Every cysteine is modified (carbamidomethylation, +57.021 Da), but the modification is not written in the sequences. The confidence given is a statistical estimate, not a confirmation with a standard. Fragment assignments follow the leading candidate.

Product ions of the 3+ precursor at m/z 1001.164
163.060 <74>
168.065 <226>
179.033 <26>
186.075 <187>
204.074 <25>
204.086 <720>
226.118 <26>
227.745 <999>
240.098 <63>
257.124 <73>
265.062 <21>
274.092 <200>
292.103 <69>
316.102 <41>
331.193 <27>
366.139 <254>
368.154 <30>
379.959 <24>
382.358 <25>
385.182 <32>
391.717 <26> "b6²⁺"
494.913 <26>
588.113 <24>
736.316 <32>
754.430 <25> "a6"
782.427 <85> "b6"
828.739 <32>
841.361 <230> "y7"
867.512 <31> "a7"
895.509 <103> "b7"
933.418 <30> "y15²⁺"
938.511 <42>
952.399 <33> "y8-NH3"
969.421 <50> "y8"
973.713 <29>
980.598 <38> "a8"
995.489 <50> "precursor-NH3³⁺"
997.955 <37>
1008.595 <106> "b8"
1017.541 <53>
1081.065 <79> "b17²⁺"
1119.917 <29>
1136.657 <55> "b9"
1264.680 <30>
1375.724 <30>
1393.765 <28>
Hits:
1. RQQQQLLIQQQQQQQQQPQQNHMS 0.90
Mods: none; Chemical formula: C122H201N45O42S; Calculated mass: 3000.4696 Da; Share of listed intensity explained: 21%; Measured neutral mass: 3000.470 Da; Residues whose order the peaks leave open: R1-L6, P18-S24

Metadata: Digested with trypsin. Precursors were fragmented using HCD.